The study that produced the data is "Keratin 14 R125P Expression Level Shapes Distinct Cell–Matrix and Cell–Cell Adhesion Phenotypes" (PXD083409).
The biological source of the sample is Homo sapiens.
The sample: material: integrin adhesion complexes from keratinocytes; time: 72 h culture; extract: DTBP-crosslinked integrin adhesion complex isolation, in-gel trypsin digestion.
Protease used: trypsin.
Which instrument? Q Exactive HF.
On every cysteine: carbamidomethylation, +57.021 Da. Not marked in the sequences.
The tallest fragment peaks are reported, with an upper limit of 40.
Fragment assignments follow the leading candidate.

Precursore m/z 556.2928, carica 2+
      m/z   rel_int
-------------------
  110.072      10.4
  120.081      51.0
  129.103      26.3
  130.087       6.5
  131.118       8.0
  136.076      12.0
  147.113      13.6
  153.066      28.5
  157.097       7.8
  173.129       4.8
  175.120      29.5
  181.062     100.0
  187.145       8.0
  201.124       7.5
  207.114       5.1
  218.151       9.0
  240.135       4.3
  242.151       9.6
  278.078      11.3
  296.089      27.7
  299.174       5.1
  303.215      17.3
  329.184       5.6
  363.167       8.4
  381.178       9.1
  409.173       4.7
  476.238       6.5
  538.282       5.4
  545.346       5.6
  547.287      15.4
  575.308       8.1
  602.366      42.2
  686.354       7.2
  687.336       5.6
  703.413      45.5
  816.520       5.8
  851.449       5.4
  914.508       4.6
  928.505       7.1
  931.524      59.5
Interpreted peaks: none
Proposed peptide: no confident match
Neutral mass: 1110.571 Da